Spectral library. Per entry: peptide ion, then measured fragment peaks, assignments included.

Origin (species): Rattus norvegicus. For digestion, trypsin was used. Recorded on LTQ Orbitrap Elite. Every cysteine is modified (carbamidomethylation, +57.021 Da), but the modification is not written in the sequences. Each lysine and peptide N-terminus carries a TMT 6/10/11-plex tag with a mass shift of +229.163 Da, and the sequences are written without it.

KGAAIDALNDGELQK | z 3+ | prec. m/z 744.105
507.82 999 [b6^2]
230.17 573 [intact tag]
543.34 518 [b7^2]
376.28 413 [y1]
504.33 307 [y2]
803.48 243 [y5]
393.77 235 [b4^2]
617.42 229 [y3]
1032.55 187 [y7]
714.42 162 [b10^2]
918.51 161 [y6]
507.32 143
599.88 139 [b8^2]
1014.64 132 [b6]
656.90 128 [b9^2]
436.31 112
786.52 102 [b4]
738.43 96 [prec-NH3^3]
465.27 95
450.31 92 [b5^2]
1038.60 90
379.77 86
1085.67 86 [b7]
807.45 82 [b12^2]
542.84 80
358.25 77 [b3^2]
464.27 74
730.37 74
358.23 71
487.31 66 [y2-NH3]
176.16 65
1037.09 65
344.25 63
377.24 60
710.91 55
1216.67 55 [y9]
1145.64 52 [y8]
746.46 50 [y4]
230.08 49 [ND internal]
585.89 47
Est. probability: 0.99

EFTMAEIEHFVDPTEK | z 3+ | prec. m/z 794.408
703.42 999 [y4]
110.07 880 [imm(H)]
938.45 510 [b6]
1180.58 366 [b8]
230.17 301 [intact tag]
376.28 271 [y1]
809.40 262 [b5]
429.09 255
1051.55 245 [b7]
1181.60 196
818.45 184 [y5]
285.14 155 [HF internal]
659.33 152 [b9^2]
738.37 152 [b4]
917.52 132 [y6]
1981.31 119
818.53 116
226.12 115
257.14 114 [HF-CO internal]
102.15 110
453.60 109
566.36 104
559.25 101
249.10 99
1115.77 98
607.33 87 [b3]
499.23 85 [HFVD internal]
154.77 82
297.16 79
142.22 78
110.84 77
102.05 74 [imm(E)]
106.79 72
122.07 70
Est. probability: 0.99

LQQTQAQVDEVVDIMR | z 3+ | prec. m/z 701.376
976.48 999 [y8]
599.37 929 [b3]
471.31 919 [b2]
230.17 812 [intact tag]
419.24 746 [y3]
1075.57 637
101.07 608 [imm(Q)]
376.28 581
633.34 561 [y5]
175.12 521 [y1]
828.48 492 [b5]
732.41 489 [y6]
861.46 471 [y7]
899.52 467 [b6]
614.41 401
343.26 397 [b1]
652.93 394
652.43 389
429.09 380
120.08 370
709.42 356
245.08 333 [DE internal]
341.71 323
350.71 288
102.12 286
327.71 272
405.74 264
200.10 256 [QA internal]
329.24 252
183.08 243
300.19 221
844.46 219
534.28 215 [y4]
1691.96 215
236.16 213
1027.59 210 [b7]
1100.35 208
801.89 207
682.42 194 [b4-H2O]
1363.04 181
Est. probability: 0.99

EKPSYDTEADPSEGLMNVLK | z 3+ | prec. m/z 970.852
797.90 999 [b10^2]
489.36 485 [y2]
230.17 475 [intact tag]
589.83 442 [b6^2]
376.28 420 [y1]
833.51 343 [y5]
702.47 318 [y4]
704.87 288 [b8^2]
1594.85 269
1003.62 239 [y7]
1316.75 218 [y10]
588.43 204 [y3]
1317.78 203
1595.80 188
716.47 150 [b2]
329.24 138
740.40 130 [b9^2]
429.09 121
982.99 121 [b14^2]
301.24 118
1178.67 110
690.88 110
640.86 103 [b7^2 M+1]
1596.86 94
789.41 92
640.36 87 [b7^2]
1132.68 86
946.61 84
1479.81 84
484.24 82 [PSEGL internal]
187.11 81
695.87 80 [b8-H2O^2]
185.09 80 [PS internal]
964.86 75 [prec-H2O^3]
1408.76 74
1380.75 72
1610.88 71
1384.73 65
1378.24 63
1639.33 63
Est. probability: 0.99

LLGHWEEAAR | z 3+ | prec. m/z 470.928
110.07 999 [imm(H)]
513.36 758 [b3]
159.09 754 [imm(W)]
136.08 432
575.28 427 [y5]
628.39 369
761.36 301 [y6]
520.33 300
515.30 295
230.17 268 [intact tag]
343.25 248 [b1]
446.24 225 [y4]
175.12 221 [y1]
622.42 204 [a4]
456.34 203 [b2]
650.42 197 [b4]
317.19 139 [y3]
502.32 137
315.26 123 [a1]
311.72 111
487.31 107
170.06 96
791.45 83
557.27 76 [y5-H2O]
619.40 76
376.28 76
416.23 76
158.09 66 [y1-NH3]
229.13 63 [y2-NH3]
358.23 62
325.71 57 [b4^2]
483.27 48 [b6^2]
305.18 46
609.36 44
600.39 44
463.31 42
512.36 41
359.21 39
291.18 39
428.22 39 [y4-H2O]
Est. probability: 0.99